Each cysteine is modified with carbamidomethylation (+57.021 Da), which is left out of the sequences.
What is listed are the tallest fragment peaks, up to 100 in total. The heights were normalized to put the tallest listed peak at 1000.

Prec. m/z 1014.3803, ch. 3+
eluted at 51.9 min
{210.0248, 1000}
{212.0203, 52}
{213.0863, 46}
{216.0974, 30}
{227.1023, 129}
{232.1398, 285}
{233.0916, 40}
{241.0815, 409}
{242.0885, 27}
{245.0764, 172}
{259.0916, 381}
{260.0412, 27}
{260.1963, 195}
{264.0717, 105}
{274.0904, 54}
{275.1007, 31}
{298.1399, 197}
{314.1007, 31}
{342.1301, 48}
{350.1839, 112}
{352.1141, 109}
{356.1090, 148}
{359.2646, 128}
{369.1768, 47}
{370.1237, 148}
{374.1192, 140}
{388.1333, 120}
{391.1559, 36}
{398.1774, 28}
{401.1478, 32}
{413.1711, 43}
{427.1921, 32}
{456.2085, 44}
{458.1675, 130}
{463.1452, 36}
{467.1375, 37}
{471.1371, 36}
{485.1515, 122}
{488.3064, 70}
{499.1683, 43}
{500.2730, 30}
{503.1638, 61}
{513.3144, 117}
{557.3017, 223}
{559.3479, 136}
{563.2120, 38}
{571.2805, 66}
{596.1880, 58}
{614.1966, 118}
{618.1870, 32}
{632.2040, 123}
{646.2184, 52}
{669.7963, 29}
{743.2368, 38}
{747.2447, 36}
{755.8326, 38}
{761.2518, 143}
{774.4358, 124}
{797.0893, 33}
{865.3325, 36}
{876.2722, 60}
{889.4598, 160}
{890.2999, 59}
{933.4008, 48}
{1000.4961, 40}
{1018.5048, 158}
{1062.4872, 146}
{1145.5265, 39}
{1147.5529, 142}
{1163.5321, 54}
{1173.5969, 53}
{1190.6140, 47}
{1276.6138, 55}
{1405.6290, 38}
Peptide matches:
#1 EEDEEEEEDDEEEEEEEDSQAEVLK (prob. 99%)
Modifications: none
Molecular formula: C119H177N27O66
Monoisotopic mass: 3040.1324 Da
Bonds covered: 15 of 24
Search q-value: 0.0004
Protein's organism: Homo sapiens
Explained peaks:
| m/z | ion |
|---|---|
| 260.20 | y2 |
| 359.26 | y3 |
| 488.31 | y4 |
| 559.35 | y5 |
| 774.44 | y7 |
| 889.46 | y8 |
| 1018.50 | y9 |
| 1147.55 | y10 |
| 1405.63 | y12 |
| 259.09 | b2 |
| 374.12 | b3 |
| 503.16 | b4 |
| 632.20 | b5 |
| 761.25 | b6 |
| 890.30 | b7 |
| 1000.50 | y9-18 |
| 241.08 | b2-18 |
| 356.11 | b3-18 |
| 485.15 | b4-18 |
| 614.20 | b5-18 |
| 743.24 | b6-18 |
| 370.12 | internal EEE-18 |
| 388.13 | internal EEE |

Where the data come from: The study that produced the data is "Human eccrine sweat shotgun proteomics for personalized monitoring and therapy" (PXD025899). Source species: Homo sapiens. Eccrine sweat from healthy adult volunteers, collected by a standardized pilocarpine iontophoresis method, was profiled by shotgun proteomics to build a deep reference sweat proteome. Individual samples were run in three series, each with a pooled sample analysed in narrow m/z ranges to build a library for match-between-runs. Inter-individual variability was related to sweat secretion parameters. For digestion, trypsin was used. These are HCD spectra acquired on Q Exactive Plus.